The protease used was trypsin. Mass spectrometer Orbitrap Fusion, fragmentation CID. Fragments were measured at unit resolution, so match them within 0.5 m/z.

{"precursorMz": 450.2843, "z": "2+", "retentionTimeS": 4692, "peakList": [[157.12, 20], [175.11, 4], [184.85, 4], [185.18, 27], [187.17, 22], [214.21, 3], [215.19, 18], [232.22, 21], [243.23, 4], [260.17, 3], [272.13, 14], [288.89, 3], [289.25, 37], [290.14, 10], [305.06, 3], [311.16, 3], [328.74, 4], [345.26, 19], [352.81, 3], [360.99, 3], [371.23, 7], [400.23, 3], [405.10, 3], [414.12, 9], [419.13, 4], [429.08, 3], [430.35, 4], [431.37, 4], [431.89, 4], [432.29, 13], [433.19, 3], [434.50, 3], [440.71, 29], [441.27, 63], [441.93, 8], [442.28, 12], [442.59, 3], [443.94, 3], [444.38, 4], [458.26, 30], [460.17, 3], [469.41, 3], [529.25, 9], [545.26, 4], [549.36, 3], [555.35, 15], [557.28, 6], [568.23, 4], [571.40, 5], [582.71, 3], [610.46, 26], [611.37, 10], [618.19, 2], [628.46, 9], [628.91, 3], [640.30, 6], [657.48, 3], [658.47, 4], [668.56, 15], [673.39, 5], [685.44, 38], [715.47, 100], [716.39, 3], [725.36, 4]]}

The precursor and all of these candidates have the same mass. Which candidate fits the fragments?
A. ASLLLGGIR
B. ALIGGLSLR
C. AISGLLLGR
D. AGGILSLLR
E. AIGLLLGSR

C.

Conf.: 0.99
Interpreted peaks:
a2 or y1-H2O	157.12
y1	175.11
b2	185.18
y2-NH3	215.19
y2	232.22
b3	272.13
b4-H2O	311.16
y3	345.26
parent-H2O++	441.27
y4	458.26
b6	555.35
y5	571.40
y6-H2O	610.46
y6	628.46
b7	668.56
y7	715.47
y7 isotope	716.39